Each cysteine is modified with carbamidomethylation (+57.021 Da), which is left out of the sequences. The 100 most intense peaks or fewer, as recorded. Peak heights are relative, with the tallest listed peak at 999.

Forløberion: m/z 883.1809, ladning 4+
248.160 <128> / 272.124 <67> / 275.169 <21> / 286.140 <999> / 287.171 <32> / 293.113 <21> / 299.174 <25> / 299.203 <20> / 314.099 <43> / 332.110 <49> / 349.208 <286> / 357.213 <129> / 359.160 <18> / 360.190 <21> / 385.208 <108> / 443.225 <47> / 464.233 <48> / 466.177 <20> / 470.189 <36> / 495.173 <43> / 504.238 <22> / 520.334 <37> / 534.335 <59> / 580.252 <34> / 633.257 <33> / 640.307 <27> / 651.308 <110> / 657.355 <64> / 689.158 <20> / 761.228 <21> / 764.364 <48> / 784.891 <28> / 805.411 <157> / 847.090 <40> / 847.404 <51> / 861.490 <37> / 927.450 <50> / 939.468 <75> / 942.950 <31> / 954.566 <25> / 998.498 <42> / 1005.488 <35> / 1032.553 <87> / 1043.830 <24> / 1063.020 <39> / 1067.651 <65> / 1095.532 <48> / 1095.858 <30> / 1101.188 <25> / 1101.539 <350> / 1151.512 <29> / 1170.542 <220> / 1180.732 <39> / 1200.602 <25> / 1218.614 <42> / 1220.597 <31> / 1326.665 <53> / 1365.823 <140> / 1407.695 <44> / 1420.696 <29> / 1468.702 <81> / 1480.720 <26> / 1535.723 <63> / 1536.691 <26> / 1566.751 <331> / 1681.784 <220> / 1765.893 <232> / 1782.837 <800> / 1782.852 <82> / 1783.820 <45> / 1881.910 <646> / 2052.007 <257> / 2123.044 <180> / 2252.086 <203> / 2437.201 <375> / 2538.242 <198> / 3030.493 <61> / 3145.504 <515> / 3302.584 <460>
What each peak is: 248.160 is y2, 349.208 is y3, 464.233 is y4, 805.411 is y7, 1032.553 is y9, 1218.614 is y11, 1566.751 is y14, 1681.784 is y15, 1782.837 is y16, 1881.910 is y17, 2052.007 is y19, 2123.044 is y20, 2252.086 is y21, 2437.201 is y23, 2538.242 is y24, 1407.695 is y26^2+, 3030.493 is y28, 3145.504 is y29, 286.140 is b3, 385.208 is b4, 1535.723 is b15, 1200.602 is y11-18, 357.213 is a4, 272.124 is internal GVD, 287.171 is internal TGK, 293.113 is internal EY, 314.099 is internal DSE-18, 332.110 is internal DSE, 495.173 is internal DSEY
Match: DIGVDSEYLTGKEAGIVTDSNFGEARPLMDTTK
ID confidence: very strong
PTMs: none | Share of listed intensity explained: 66% | Bond coverage: 20 of 32 | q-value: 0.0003 | Observed mass: 3528.694 Da | Order not shown by the fragments: D1-G3, S6-E7, Y8-L9, G11-K12, S20-F22, G23-E24, A25-R26, P27-M29, T32-K33

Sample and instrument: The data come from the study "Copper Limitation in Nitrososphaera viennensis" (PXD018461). The biological source of the sample is Nitrososphaera viennensis EN76. Experimental condition: strain: EN76; material: cells; treatment: copper limitation (TETA chelator); time: 13 days; extract: TRIzol protein extract. Protease used: trypsin. For these measurements the instrument was Q Exactive Plus. The software merged each recognised isotope cluster into one peak at charge 1.